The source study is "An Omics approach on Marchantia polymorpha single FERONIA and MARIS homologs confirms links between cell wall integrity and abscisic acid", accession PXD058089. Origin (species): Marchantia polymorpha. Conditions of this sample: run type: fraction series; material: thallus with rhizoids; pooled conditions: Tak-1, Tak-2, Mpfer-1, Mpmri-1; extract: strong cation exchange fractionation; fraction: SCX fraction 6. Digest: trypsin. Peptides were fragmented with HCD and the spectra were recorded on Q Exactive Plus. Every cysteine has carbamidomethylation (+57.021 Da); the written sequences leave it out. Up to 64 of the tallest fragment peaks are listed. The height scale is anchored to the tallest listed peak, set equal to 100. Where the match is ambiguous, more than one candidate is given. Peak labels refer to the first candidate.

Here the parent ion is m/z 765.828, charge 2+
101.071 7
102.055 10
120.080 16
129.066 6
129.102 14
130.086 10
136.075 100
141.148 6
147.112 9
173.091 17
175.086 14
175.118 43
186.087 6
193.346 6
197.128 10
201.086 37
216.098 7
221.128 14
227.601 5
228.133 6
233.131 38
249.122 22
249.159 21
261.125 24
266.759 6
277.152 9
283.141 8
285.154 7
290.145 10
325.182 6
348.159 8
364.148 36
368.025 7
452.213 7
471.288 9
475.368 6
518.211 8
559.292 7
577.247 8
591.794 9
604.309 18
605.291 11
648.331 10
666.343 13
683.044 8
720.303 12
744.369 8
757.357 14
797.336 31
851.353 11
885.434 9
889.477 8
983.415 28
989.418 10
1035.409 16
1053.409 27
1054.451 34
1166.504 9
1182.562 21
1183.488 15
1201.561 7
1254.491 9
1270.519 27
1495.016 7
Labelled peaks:
y1 +R: 175.118
y2 +D: 290.145
y5 +TAD: 577.247
y7 +GY: 797.336
y8 +W: 983.415
y9 +A: 1054.451
y10 +E: 1183.488
y11 +S: 1270.519
b2 +M(ox)L: 261.125
b3 +S: 348.159
b2-64: 197.128
a2: 233.131
imm. E: 102.055
imm. Y: 136.075
Candidate: M(ox)LSEAWGYTADDR
Conf.: 0.99
Mods: oxidation on M1